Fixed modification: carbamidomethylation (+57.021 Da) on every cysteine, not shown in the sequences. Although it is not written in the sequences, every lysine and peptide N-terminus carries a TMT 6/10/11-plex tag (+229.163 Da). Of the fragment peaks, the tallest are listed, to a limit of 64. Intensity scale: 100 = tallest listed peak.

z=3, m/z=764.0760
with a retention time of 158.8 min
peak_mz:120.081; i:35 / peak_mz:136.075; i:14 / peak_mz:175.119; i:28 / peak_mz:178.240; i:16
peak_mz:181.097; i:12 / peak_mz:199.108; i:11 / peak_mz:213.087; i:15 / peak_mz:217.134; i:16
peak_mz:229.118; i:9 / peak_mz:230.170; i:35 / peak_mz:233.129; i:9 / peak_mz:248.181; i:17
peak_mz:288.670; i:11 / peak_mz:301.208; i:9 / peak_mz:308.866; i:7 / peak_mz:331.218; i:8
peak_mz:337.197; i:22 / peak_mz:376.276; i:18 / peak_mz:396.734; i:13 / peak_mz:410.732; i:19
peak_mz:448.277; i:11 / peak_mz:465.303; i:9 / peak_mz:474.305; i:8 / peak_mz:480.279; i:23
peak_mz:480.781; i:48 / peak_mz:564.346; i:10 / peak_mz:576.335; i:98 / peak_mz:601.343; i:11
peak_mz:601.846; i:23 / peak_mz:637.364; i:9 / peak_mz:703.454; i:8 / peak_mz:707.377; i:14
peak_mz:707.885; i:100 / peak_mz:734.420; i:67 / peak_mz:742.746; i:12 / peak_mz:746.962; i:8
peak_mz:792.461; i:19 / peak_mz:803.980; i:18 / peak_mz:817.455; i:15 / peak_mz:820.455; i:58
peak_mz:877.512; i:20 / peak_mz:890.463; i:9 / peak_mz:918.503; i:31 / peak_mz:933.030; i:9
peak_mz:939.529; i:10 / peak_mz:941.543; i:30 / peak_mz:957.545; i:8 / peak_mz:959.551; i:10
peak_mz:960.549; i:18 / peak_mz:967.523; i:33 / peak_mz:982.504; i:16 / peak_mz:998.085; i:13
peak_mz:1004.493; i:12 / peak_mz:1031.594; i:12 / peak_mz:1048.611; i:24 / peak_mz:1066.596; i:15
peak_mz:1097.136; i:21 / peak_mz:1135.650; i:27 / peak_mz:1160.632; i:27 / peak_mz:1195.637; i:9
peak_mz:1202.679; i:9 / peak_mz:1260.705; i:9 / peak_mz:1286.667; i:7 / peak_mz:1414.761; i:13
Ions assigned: 576.335 (b(3)), 734.420 (y(6)), 820.455 (b(5)), 120.081 (immonium F), 230.170 (whole tag), 967.523 (b(6)), 918.503 (y(8)-CH4SO), 175.119 (y(1)), 1160.632 (y(10)-CH4SO), 792.461 (a(5)), 982.504 (y(8)), 817.455 (y(7)-CH4SO), 1066.596 (b(7)), 136.075 (immonium Y), 1031.594 (y(9)-CH4SO), 742.746 (p-CH4SO^3), 448.277 (b(2)), 939.529 (a(6)), 1195.637 (b(8)), 637.364 (y(5)), 301.208 (b(1)), 474.305 (y(4))
Sequence: AFQPFFVELTM[+15.9949]PYSVIR (confidence 0.99)
Molecular formula: C107[13C]4H165N22[15N]O27S; Calculated mass: 2289.2071 Da; Error: -0.4 ppm; Explained intensity: 44%; Bond coverage: 12 of 16; Precursor neutral mass: 2289.206 Da; Residues whose order the peaks leave open: P4-F5, T10-M11, S14-I16

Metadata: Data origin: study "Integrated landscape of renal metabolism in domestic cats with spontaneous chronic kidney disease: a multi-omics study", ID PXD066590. Source species: Felis catus. Sample conditions: material: kidney medulla. Peptides were generated by digestion with trypsin. MS instrument: Orbitrap Fusion Lumos.